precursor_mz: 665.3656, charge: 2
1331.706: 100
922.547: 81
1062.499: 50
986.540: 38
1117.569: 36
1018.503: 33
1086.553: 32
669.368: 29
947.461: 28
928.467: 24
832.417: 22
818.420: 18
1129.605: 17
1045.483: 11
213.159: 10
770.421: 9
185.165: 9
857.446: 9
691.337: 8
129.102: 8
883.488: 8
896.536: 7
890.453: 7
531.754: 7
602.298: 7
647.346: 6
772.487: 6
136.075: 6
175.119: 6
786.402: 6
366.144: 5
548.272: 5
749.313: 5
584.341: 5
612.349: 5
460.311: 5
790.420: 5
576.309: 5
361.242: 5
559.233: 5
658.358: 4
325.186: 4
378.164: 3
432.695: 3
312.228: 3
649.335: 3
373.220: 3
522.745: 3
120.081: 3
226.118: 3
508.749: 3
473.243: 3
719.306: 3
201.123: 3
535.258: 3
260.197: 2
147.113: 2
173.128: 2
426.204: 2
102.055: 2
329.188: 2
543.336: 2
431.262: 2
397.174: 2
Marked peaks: imm(E) (102.055), y1-H2O (129.102), y1 (147.113), a2 (185.165), b2 (213.159), y2 (260.197), b3 (312.228), y3 (361.242), y4 (460.311), y8 (818.420), y9 (947.461), y10 (1018.503), y11 (1117.569)
Peptide matches: {"LVVAEGGEDVTLK": "99%"}
Mass error: -1.6 ppm | Protein match: Protein-serine/threonine kinase (CHLRE_05g241750v5, A8I520) | Observed mass: 1328.717 Da | Order not shown by the fragments: L1-V2, G6-D9

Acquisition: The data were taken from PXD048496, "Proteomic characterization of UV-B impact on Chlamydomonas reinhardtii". Sample origin: Chlamydomonas reinhardtii. Conditions of this sample: material: cells, membrane-enriched pellet; treatment: UV-B; time: 16 h; medium: High Salt Medium. Enzyme: trypsin. Run on Q Exactive HF.